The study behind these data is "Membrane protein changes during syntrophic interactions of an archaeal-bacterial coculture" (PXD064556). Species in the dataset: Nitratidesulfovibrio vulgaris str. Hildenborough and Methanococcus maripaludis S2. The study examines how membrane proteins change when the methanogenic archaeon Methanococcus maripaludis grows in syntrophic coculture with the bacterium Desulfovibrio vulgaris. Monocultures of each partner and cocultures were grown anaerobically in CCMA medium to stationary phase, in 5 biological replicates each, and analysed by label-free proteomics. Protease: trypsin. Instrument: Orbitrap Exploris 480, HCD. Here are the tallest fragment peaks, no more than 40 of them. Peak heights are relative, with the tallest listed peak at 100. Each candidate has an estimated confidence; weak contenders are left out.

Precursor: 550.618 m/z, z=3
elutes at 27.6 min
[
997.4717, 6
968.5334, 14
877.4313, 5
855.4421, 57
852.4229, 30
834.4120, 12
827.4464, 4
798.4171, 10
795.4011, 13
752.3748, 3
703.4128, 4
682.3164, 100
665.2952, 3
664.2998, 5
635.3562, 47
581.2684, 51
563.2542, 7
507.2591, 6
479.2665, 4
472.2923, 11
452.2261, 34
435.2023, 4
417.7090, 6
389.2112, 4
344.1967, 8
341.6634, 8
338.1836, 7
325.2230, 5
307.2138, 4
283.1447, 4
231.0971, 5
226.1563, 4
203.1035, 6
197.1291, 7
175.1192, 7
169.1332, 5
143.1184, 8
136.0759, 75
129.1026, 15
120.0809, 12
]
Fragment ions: 175.12 = y1 | 338.18 = y2 | 452.23 = y3 | 581.27 = y4 | 682.32 = y5 | 341.66 = y5(2+) | 795.40 = y6 | 852.42 = y7 | 226.16 = b2 | 325.22 = b3 | 472.29 = b4 | 635.36 = b5 | 798.42 = b6 | 855.44 = b7 | 968.53 = b8 | 435.20 = y3-NH3 | 563.25 = y4-H2O | 664.30 = y5-H2O | 665.30 = y5-NH3 | 834.41 = y7-H2O | 417.71 = y7-H2O(2+) | 997.47 = y8-H2O | 752.37 = y12-H2O(2+) | 307.21 = b3-H2O | 827.45 = a7 | 169.13 = int PV-CO | 197.13 = int PV | 203.10 = int TE-CO | 231.10 = int TE | 344.20 = int PVF | 507.26 = int PVFY | 120.08 = imm. F | 136.08 = imm. Y
Hits:
1. KPVFYYGLTENYR (prob. 99%)
Mods: none
Calculated monoisotopic mass: 1648.8249 Da
Explained intensity: 93%
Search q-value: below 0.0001
Protein match: Conserved archaeal protein (MMP0141, Q6M0X7)
Protein positions: 46-58
Measured neutral mass: 1648.832 Da